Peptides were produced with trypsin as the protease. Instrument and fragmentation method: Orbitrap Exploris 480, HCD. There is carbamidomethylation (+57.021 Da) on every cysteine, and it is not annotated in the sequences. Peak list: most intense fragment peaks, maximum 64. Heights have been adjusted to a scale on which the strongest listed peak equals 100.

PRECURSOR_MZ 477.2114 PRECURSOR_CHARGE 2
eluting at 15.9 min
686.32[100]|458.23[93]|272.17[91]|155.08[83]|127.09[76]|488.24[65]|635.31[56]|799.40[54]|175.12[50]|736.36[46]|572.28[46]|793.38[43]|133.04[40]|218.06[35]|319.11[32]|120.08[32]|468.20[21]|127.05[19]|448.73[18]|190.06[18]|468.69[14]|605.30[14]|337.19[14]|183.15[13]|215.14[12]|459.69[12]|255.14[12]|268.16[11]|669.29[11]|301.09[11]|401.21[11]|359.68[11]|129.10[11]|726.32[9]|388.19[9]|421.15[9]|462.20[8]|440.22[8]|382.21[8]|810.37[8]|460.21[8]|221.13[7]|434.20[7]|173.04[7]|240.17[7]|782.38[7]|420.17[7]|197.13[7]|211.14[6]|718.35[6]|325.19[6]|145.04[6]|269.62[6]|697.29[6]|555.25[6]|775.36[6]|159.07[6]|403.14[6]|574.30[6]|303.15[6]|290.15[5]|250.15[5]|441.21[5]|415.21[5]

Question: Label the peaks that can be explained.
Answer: y1+ +R (175.12); y2+ +P (272.17); y3+ +E (401.21); y4+ +S (488.24); y5+ +F (635.31); y6+ +T (736.36); y7+ +G (793.38); b2+ +CG (218.06); b3+ +T (319.11); y2-NH3+ (255.14); y6-H2O+ (718.35); y6-H2O++ (359.68); y7-H2O++ (388.19); b3-H2O+ (301.09); a1+ (133.04); a2+ (190.06); p-H2O++ (468.20); p-NH3++ (468.69); internal GT (159.07); imm. F (120.08)

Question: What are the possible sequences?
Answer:
1) CGTFSEPR	firm